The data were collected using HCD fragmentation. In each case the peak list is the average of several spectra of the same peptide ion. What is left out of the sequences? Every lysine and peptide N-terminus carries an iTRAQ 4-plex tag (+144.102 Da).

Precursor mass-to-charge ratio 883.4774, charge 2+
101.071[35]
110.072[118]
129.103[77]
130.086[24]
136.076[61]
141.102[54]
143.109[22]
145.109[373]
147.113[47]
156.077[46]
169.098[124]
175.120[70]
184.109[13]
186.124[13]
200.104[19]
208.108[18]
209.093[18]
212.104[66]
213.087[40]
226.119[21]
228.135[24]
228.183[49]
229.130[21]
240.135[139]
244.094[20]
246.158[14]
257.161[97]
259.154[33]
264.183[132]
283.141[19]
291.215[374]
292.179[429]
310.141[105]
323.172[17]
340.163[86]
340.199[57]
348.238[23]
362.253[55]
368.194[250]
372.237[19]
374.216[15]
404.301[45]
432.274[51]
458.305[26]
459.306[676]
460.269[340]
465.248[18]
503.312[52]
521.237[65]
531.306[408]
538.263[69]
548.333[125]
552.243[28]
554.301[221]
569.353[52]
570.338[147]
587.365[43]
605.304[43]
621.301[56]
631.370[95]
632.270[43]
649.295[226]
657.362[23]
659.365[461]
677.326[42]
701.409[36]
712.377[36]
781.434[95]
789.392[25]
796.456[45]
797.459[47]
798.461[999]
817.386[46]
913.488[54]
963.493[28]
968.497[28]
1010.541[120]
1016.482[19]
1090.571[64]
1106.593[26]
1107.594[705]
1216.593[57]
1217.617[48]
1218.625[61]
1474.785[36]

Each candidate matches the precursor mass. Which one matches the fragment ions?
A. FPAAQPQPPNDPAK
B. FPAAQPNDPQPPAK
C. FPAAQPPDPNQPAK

C, sequence FPAAQPPDPNQPAK.

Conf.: high, 99%
Assignments: 101.071 (imm(Q)); 141.102 (internal PA-CO); 145.109 (whole tag); 169.098 (internal PA); 184.109 (internal PN-CO); 200.104 (internal AQ); 212.104 (internal PN); 213.087 (internal PD); 226.119 (internal QP); 240.135 (internal PAA); 264.183 (a1); 291.215 (y1); 292.179 (b1); 310.141 (internal PPD); 323.172 (internal QPP); 340.163 (internal PNQ); 362.253 (y2); 368.194 (internal PAAQ); 432.274 (a3); 459.306 (y3); 460.269 (b3); 465.248 (internal PAAQP); 503.312 (a4); 521.237 (internal PPDPN); 531.306 (b4); 552.243 (internal PDPNQ); 554.301 (y9++); 569.353 (y4-H2O); 570.338 (y4-NH3); 587.365 (y4); 631.370 (a5); 649.295 (internal PPDPNQ); 659.365 (b5); 701.409 (y5); 781.434 (y6-NH3); 798.461 (y6); 913.488 (y7); 968.497 (b8); 1010.541 (y8); 1090.571 (y9-NH3); 1107.594 (y9); 1218.625 (y10-NH3); 1474.785 (y13)